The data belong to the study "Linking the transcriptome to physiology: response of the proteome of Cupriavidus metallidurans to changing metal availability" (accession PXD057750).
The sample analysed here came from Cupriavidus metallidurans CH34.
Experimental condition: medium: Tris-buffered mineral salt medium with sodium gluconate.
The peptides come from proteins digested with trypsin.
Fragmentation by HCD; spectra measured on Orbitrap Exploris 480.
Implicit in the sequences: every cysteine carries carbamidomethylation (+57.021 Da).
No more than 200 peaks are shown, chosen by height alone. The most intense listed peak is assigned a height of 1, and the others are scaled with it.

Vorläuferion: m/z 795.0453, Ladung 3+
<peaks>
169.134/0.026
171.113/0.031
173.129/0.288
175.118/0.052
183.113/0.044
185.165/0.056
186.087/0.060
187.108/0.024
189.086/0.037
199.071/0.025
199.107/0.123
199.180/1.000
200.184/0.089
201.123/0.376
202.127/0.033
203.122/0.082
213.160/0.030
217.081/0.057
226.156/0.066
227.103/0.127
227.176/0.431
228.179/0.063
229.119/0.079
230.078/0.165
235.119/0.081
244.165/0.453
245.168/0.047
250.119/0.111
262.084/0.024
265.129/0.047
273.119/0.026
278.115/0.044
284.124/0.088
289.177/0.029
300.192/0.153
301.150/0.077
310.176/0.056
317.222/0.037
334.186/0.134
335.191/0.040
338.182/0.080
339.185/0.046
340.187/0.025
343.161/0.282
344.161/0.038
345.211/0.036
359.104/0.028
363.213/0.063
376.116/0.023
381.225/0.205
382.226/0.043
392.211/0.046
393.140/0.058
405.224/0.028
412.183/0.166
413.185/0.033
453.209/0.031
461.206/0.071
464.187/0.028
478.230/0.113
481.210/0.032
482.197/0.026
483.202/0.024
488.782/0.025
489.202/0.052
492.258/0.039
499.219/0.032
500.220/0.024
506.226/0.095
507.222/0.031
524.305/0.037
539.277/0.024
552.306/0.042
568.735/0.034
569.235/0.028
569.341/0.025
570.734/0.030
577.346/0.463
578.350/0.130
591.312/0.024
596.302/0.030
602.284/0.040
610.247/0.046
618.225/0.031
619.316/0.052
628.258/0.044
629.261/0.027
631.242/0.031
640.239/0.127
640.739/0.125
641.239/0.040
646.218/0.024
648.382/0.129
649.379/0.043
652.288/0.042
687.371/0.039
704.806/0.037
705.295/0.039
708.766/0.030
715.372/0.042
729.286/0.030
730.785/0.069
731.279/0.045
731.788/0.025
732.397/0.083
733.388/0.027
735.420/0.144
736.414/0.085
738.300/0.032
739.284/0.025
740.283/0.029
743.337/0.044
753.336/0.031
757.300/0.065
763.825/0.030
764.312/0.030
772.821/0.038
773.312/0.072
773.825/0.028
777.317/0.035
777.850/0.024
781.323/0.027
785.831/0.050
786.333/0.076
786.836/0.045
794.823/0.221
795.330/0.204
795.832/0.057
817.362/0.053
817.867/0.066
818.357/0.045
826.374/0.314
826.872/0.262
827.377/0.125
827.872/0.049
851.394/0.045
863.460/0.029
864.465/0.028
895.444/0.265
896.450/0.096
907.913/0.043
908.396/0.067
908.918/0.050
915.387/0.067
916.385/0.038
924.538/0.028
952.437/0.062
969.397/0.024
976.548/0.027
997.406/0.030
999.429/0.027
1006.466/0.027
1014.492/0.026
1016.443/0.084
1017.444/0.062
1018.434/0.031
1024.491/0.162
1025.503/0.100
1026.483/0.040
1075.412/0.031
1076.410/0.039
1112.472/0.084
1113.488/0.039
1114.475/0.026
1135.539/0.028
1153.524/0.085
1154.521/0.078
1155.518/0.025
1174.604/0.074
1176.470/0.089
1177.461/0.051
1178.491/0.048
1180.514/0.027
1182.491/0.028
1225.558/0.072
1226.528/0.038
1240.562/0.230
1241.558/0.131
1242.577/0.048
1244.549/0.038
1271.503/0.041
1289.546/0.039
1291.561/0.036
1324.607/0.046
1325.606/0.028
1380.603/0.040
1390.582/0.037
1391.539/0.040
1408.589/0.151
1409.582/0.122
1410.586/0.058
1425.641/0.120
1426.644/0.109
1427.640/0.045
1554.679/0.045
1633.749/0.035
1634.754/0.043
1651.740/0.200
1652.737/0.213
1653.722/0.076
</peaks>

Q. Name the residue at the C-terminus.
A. Lysine, K.

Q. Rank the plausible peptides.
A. LILDNYPEGQSEECSAPVHPK 0.99

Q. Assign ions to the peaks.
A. int GQ = 186.087, int SE-CO = 189.086, int SE-H2O = 199.071, int PE-CO = 199.107, a2 = 199.180, a2+i = 200.184, int SE = 217.081, y2-H2O = 226.156, int PE = 227.103, b2 = 227.176, b2+i = 228.179, int LD = 229.119, int DN = 230.078, int HP = 235.119, y2 = 244.165, y2+i = 245.168, int NY-CO = 250.119, int GQS = 273.119, int NY = 278.115, int PEG = 284.124, y5²⁺ = 289.177, int PVH = 334.186, int LDN = 343.161, int LDN+i = 344.161, y3-H2O = 363.213, y3 = 381.225, y3+i = 382.226, int DNY = 393.140, int APVH = 405.224, int PEGQ = 412.183, int PEGQ+i = 413.185, int PEGQS = 499.219, int LDNY = 506.226, b5-NH3 = 552.306, y5 = 577.346, y5+i = 578.350, int PEGQSE = 628.258, int PEGQSE+i = 629.261, y6 = 648.382, y13-NH3²⁺ = 704.806, b6-NH3 = 715.372, b6 = 732.397, y7 = 735.420, y14²⁺ = 777.850, y15-H2O²⁺ = 817.362, y15-NH3²⁺ = 817.867, y15²⁺ = 826.374, y15²⁺+i = 826.872, y15²⁺+2i = 827.377, y15²⁺+3i = 827.872, y8 = 895.444, y8+i = 896.450, y16²⁺ = 907.913, y9-H2O = 1006.466, y9 = 1024.491, y9+i = 1025.503, y20²⁺ = 1135.539, y10 = 1153.524, y10+i = 1154.521, y10+2i = 1155.518, y11 = 1240.562, y11+i = 1241.558, y13 = 1425.641, y13+i = 1426.644, y13+2i = 1427.640, y14 = 1554.679, y15-H2O = 1633.749, y15-H2O+i = 1634.754, y15 = 1651.740, y15+i = 1652.737
Apparently also in the isolation window: TVVLCTGDM[Oxidation]GFGSTK (2+, m/z 794.87): b2 = 201.123, b3 = 300.192, y3 = 335.191, y6 = 596.302, y7 = 743.337, y9 = 915.387, y11 = 1176.470, y12 = 1289.546